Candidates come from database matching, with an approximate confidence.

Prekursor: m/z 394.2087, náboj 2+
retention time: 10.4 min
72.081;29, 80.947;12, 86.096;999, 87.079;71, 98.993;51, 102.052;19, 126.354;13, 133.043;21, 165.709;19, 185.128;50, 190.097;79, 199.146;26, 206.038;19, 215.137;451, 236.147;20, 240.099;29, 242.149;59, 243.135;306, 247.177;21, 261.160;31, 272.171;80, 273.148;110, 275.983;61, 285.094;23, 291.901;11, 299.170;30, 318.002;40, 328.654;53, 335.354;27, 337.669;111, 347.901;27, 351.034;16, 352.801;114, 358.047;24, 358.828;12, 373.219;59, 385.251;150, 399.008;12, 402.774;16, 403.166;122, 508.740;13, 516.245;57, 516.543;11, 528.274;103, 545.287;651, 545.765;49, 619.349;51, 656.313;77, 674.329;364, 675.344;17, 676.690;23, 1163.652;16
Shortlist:
1) IQ[+0.9840]AAMPR	favoured
Explained peaks: Imm-L/I (86.096), y5 (545.287), a2 (215.137), y6 (674.329), b2 (243.135), internal Q[+0.9840]AAM (403.166), y6(2+) (337.669), y5(2+) (273.148), y2 (272.171), b5 (516.245)

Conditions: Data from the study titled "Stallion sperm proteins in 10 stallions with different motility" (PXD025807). The sample material stems from Equus caballus. Recorded for this sample: material: spermatozoa; method: reversed-phase UHPLC, positive ESI, Q-TOF, auto MS/MS, label-free. The proteins were cleaved with trypsin. Fragmented using CID.